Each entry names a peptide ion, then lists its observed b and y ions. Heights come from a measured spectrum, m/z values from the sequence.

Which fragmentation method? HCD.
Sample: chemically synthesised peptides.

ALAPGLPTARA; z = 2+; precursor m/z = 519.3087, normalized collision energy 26
peak 185.128 233 b2
peak 246.156 2 y2
peak 256.166 110 b3
peak 258.150 11 y5++
peak 314.692 8 y6++
peak 317.193 2 y3
peak 343.203 1 y7++
peak 353.218 4 b4
peak 391.730 1000 y8++
peak 410.240 10 b5
peak 418.241 13 y4
peak 427.248 264 y9++
peak 483.790 1 y10++
peak 515.294 383 y5
peak 523.324 38 b6
peak 628.378 24 y6
peak 685.399 81 y7
peak 782.452 439 y8
peak 853.489 80 y9

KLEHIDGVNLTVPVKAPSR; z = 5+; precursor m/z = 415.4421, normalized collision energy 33
peak 175.119 298 y1
peak 180.106 58 y3++
peak 215.624 12 y4++
peak 242.186 22 b2
peak 252.157 123 y7+++
peak 254.648 12 b4++
peak 262.151 55 y2
peak 279.672 107 y5++
peak 329.206 80 y6++
peak 359.204 311 y3
peak 368.703 44 b6++
peak 371.229 35 b3
peak 377.732 1000 y7++
peak 397.214 169 b7++
peak 427.266 151 y8++
peak 430.241 391 y4
peak 446.748 179 b8++
peak 477.790 29 y9++
peak 503.769 355 b9++
peak 508.288 100 b4
peak 534.332 10 y10++
peak 558.336 658 y5
peak 560.311 67 b10++
peak 568.325 12 y16+++
peak 610.835 8 b11++
peak 621.372 44 b5
peak 657.404 187 y6
peak 660.370 12 b12++
peak 736.399 37 b6
peak 754.457 138 y7
peak 793.420 59 b7
peak 892.489 74 b8
peak 1006.532 50 b9

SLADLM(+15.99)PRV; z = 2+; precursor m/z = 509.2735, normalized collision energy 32
peak 118.086 9 y1
peak 201.123 525 b2
peak 259.641 6 y4++
peak 272.160 66 b3
peak 274.187 5 y2
peak 316.183 33 y5++
peak 371.240 298 y3
peak 373.697 7 y6++
peak 387.187 46 b4
peak 409.215 14 y7++
peak 465.758 9 y8++
peak 500.271 19 b5
peak 518.276 180 y4
peak 631.360 334 y5
peak 647.307 15 b6
peak 746.387 379 y6
peak 817.424 1000 y7
peak 930.508 9 y8

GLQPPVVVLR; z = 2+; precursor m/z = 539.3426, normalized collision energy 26
peak 171.113 134 b2
peak 175.119 10 y1
peak 288.203 24 y2
peak 299.171 152 b3
peak 341.734 105 y6++
peak 387.271 44 y3
peak 390.261 708 y7++
peak 396.224 17 b4
peak 454.290 10 y8++
peak 486.340 31 y4
peak 585.408 9 y5
peak 682.461 109 y6
peak 691.414 2 b7
peak 779.514 1000 y7
peak 907.572 36 y8

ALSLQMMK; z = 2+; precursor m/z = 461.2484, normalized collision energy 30
peak 147.113 66 y1
peak 185.128 215 b2
peak 272.160 38 b3
peak 278.153 97 y2
peak 325.672 5 y5++
peak 369.188 4 y6++
peak 409.194 133 y3
peak 425.730 5 y7++
peak 537.252 122 y4
peak 650.336 128 y5
peak 737.368 1000 y6
peak 850.453 50 y7

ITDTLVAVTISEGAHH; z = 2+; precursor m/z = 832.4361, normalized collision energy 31
peak 156.077 256 y1
peak 215.139 165 b2
peak 293.136 184 y2
peak 330.166 143 b3
peak 364.173 39 y3
peak 421.194 154 y4
peak 431.214 505 b4
peak 544.298 187 b5
peak 550.237 73 y5
peak 637.269 304 y6
peak 643.366 124 b6
peak 714.403 86 b7
peak 750.353 204 y7
peak 813.472 48 b8
peak 851.401 616 y8
peak 950.469 512 y9
peak 1021.506 1000 y10
peak 1120.575 625 y11
peak 1233.659 131 y12
peak 1334.706 48 y13
peak 1449.733 45 y14